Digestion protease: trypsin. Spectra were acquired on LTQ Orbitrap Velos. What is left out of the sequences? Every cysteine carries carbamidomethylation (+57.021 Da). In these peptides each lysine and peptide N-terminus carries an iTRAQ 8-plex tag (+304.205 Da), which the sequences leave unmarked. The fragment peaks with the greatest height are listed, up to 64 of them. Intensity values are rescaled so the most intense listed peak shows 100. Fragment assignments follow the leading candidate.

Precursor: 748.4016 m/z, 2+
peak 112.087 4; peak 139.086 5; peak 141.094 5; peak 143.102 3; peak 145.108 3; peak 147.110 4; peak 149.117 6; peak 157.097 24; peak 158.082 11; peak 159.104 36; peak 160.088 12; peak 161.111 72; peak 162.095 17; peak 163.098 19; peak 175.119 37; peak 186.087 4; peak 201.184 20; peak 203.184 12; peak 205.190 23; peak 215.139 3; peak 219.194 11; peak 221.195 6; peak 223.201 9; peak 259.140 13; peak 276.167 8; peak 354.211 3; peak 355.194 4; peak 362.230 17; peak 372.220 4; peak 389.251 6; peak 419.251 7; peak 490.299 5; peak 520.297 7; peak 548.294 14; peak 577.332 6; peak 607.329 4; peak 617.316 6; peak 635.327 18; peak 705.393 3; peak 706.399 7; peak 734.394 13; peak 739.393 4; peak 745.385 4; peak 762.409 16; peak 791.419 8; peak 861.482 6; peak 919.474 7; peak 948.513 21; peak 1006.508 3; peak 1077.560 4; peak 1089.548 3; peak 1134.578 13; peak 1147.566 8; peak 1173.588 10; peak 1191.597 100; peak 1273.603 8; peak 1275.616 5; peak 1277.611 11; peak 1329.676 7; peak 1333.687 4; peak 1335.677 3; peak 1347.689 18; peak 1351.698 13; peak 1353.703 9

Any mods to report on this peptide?
Negative.

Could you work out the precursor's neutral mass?
1494.789 Da, which is the difference m/z − 1.00728 multiplied by 2.

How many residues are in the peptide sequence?
12 residues in total.

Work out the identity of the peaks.
- 175.119: y1
- 276.167: y2
- 389.251: y3
- 490.299: y4
- 577.332: y5
- 705.393: y6
- 762.409: y7
- 861.482: y8
- 948.513: y9
- 1077.560: y10
- 1134.578: y11
- 362.230: b1
- 419.251: b2
- 548.294: b3
- 635.327: b4
- 734.394: b5
- 791.419: b6
- 919.474: b7
- 1006.508: b8
- 259.140: y2-NH3
- 372.220: y3-NH3
- 745.385: y7-NH3
- 617.316: b4-H2O
- 1089.548: b9-H2O
- 520.297: a3
- 706.399: a5
- 739.393: prec-H2O 2+
- 112.087: imm. R-NH3

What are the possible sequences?
GGESVGQSTLTR
How sure: high, 99%

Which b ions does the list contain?
b1, b2, b3, b4, b5, b6, b7 and b8.

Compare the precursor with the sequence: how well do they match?
The calculated m/z equals 748.4045; accordingly, the error equals -3.9 ppm.

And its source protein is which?
Cytochrome b6 (petB, A0T0B8), residues 171 to 182.

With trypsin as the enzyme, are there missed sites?
The peptide contains none.